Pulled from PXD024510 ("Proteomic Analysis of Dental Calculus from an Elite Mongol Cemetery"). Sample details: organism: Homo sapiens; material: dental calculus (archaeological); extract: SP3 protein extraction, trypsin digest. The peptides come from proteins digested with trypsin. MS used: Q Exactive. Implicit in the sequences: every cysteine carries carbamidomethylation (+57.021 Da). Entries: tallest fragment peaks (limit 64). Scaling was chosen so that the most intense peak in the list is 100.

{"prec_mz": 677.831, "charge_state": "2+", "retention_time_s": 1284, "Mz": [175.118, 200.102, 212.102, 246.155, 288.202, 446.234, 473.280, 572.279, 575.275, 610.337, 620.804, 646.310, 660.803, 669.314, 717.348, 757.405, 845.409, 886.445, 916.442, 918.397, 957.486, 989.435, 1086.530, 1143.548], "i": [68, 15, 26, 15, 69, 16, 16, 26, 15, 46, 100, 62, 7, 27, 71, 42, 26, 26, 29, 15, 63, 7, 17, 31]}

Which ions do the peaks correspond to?
175.12 y1+, 473.28 y4+, 610.34 y5+, 757.41 y6+, 886.45 y7+, 957.49 y8+, 1086.53 y9+, 1143.55 y10+, 572.28 y10++, 620.80 y11++, 212.10 b2+, 669.31 prec-NH3++, 200.10 int. QA

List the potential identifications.
- NPGEAEFHQAVR [confident, 99%]

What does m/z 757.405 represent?
Peak m/z 757.405 -> y6+: the last 6 residues (FHQAVR), charge 1+.

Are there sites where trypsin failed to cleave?
Zero missed sites.

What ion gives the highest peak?
m/z: 620.804 | Ion: y11++ | Description: the last 11 residues (PGEAEFHQAVR), charge 2+

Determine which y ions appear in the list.
y1, y4, y5, y6, y7, y8, y9, y10 and y11.